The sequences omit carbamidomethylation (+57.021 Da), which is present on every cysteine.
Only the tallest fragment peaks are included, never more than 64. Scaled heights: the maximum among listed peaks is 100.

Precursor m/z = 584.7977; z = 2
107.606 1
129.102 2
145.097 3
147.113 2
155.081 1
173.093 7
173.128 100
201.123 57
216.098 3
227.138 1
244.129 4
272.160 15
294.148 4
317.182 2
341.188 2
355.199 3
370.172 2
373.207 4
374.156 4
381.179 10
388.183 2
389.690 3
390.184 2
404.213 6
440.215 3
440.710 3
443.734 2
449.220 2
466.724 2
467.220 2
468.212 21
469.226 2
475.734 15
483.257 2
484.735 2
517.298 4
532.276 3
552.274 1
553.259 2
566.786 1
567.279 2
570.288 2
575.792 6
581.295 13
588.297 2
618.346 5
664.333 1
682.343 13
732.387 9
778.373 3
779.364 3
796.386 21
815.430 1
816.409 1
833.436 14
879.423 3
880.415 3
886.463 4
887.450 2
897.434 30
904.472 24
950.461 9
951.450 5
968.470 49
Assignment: SLATNTLSSM[Oxidation]K - very high
Mods: oxidation on M10
Formula: C47H85N13O19S
Calculated mass: 1167.5805 Da
Error: +0.3 ppm
Share of listed intensity explained: 92%
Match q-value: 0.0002
Residues whose order the peaks leave open: S1-L2
Fragment ions: a2 at 173.128; b2 at 201.123; y9 at 968.470; y8 at 897.434; y9-CH4SO at 904.472; y4 at 468.212; y7 at 796.386; b3 at 272.160; y9-H2O(2+) at 475.734; y8-CH4SO at 833.436; y6 at 682.343; y5 at 581.295; y3 at 381.179; y9-H2O at 950.461; y7-CH4SO at 732.387; internal-AT at 173.093; y4-CH4SO at 404.213; p-H2O(2+) at 575.792; y9-NH3 at 951.450; y6-CH4SO at 618.346; y2 at 294.148; y5-CH4SO at 517.298; b4 at 373.207; y8-H2O(2+) at 440.215; internal-AT-CO at 145.097; y7-NH3 at 779.364; y8-H2O at 879.423; internal-TN at 216.098; y8-H2O isotope at 880.415; y10-H2O(2+) at 532.276; y8-NH3(2+) at 440.710; y7-H2O(2+) at 389.690; y7-H2O at 778.373; b4-H2O at 355.199; y1 at 147.113; b6-H2O at 570.288; y1-H2O at 129.102; y3-CH4SO at 317.182; internal-ATNT at 388.183; y8(2+) at 449.220; y7-NH3(2+) at 390.184; b6 at 588.297; y9(2+) at 484.735; internal-AT-H2O at 155.081; y6-H2O at 664.333

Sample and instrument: The sample: run type: standard; material: synthetic tryptic peptide pool. Acquired on Orbitrap Fusion ETD with HCD. No biological sample was used; the peptides were synthesised.